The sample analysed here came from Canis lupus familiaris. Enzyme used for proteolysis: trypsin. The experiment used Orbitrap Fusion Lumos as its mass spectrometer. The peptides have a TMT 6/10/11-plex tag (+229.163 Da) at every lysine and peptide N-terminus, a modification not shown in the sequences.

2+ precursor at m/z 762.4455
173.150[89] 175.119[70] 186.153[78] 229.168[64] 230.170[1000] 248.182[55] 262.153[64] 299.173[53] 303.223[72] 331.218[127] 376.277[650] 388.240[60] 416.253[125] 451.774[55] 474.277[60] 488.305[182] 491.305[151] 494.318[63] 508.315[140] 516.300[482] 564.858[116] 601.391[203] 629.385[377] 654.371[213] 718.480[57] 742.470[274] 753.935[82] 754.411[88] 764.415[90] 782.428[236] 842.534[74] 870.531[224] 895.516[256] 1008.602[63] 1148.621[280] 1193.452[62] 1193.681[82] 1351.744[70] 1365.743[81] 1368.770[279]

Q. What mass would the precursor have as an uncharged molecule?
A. Multiplying (m/z − 1.00728) by 2 gives a neutral mass of 1522.876 Da.

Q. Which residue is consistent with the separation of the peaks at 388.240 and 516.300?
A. The match is glutamine (Q): gap 128.060, residue mass 128.059.

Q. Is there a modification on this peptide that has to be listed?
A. Nope.

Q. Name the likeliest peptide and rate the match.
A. TGQIIQYDK
ID confidence: firm
Also possible: none

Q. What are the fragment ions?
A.
230.170: tag ion
299.173: int GQI
303.223: a1
331.218: b1
376.277: y1
388.240: b2
474.277: y2-NH3
488.305: a3
491.305: y2
516.300: b3
601.391: a4
629.385: b4
654.371: y3
742.470: b5
753.935: prec-NH3(2+)
764.415: y4-H2O
782.428: y4
842.534: a6
870.531: b6
895.516: y5
1008.602: y6
1148.621: b8
1193.681: y8

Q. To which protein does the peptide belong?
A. Probable E3 ubiquitin-protein ligase HERC4 (HERC4, A0A8P0T0F6), residues 645 to 653.

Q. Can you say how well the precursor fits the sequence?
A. The calculated m/z is 762.4453, so the error is +0.2 ppm.

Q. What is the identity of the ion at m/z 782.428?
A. At m/z 782.428: y4, corresponding to the last 4 residues (QYDK), charge 1+.

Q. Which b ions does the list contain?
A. b1, b2, b3, b4, b5, b6 and b8.